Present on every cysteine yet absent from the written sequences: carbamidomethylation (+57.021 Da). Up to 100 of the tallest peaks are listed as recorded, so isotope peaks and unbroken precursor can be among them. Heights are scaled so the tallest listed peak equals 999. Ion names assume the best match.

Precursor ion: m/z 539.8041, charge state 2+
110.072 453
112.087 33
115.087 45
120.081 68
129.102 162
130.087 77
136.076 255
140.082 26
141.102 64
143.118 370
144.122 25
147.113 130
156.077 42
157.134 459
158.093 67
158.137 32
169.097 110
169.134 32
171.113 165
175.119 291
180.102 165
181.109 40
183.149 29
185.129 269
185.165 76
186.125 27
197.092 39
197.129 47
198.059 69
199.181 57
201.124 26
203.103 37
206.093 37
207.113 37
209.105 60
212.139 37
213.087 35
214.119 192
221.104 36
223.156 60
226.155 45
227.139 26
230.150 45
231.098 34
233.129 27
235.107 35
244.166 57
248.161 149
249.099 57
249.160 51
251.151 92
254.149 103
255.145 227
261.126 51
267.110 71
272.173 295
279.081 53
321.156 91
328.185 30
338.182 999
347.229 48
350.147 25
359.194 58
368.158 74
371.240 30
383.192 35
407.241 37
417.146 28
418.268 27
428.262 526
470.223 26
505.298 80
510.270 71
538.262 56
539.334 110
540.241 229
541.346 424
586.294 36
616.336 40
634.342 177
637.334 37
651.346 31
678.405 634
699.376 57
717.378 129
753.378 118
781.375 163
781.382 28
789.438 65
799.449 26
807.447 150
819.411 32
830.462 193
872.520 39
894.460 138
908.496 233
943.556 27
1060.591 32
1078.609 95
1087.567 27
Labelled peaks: 175.119 y(1)+ +R, 272.173 y(2)+ +P, 371.240 y(3)+ +V, 428.262 y(4)+ +G, 678.405 y(6)+ +HL, 908.496 y(8)+ +TE, 171.113 b(2)+ +GL, 651.346 b(6)+, 158.093 y(1)-NH3+, 255.145 y(2)-NH3+, 254.149 b(3)-H2O+, 383.192 b(4)-H2O+, 143.118 a(2)+, 244.166 a(3)+, 1078.609 prec+, 350.147 internal TEH-H2O, 368.158 internal TEH, 407.241 internal HLGV, 110.072 Imm-H, 112.087 Imm-R-NH3, 144.122 a(2)+ isotope
Possible peptides:
1. GLTEHLGVPR (99%)
Mods: none
Elemental formula: C47H79N15O14
Monoisotopic mass: 1077.5931 Da
Error: +0.5 ppm
Intensity explained: 34%
Bond coverage: 6 of 9
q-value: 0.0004

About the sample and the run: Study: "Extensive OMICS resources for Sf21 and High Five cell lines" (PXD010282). Species listed for the study: Spodoptera frugiperda and Trichoplusia ni. Conditions of this sample: strain: Sf21; material: cells; extract: tryptic peptides, high pH reversed-phase prefractionated; method: MaxQuant Andromeda peak list, HCD FTMS. Proteins were cut into peptides with trypsin. Where isotope peaks gave a fragment's charge, it was converted to its singly charged m/z.